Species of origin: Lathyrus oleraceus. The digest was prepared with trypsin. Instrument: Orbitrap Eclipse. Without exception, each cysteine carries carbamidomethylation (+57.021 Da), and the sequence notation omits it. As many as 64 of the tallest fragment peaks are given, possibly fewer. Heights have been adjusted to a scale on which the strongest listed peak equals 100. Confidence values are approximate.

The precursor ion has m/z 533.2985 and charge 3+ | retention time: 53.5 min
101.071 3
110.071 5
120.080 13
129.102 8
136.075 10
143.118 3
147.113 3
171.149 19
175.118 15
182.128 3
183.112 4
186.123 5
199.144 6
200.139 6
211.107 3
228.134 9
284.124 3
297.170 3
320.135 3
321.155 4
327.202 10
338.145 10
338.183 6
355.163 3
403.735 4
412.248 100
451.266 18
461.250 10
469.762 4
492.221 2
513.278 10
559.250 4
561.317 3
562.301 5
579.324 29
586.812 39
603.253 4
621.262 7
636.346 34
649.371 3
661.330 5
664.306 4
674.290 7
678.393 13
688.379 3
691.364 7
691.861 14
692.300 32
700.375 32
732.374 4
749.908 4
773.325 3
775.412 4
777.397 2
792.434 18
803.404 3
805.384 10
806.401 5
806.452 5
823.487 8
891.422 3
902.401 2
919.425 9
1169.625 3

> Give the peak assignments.
- y(7)++, 412.25
- y(10)++, 586.81
- y(11)++, 636.35
- y(12)++, 700.38
- a(2), 171.15
- y(1), 175.12
- y(12)-NH3++, 691.86
- imm F, 120.08
- y(9)++, 513.28
- b(3), 327.20
- y(8)-NH3++, 461.25
- internal VQ, 228.13
- y(7), 823.49
- y(12)-H2O++, 691.36
- internal VQ-CO, 200.14
- b(2), 199.14
- y(7)-NH3++, 403.74
- y(13)++, 749.91
- y(8)++, 469.76
- imm Q, 101.07

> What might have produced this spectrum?
VVQVFSDPNAPLRR
Probability correct: 99%
Next best: n/a
Likely co-fragmented peptide: EAHPADAINVQIYR (3+), giving b(3) 338.15, y(2) 338.18, y(3) 451.27, y(4) 579.32, b(6) 621.26, y(5) 678.39, b(7) 692.30, y(6) 792.43, b(8) 805.38, b(9) 919.43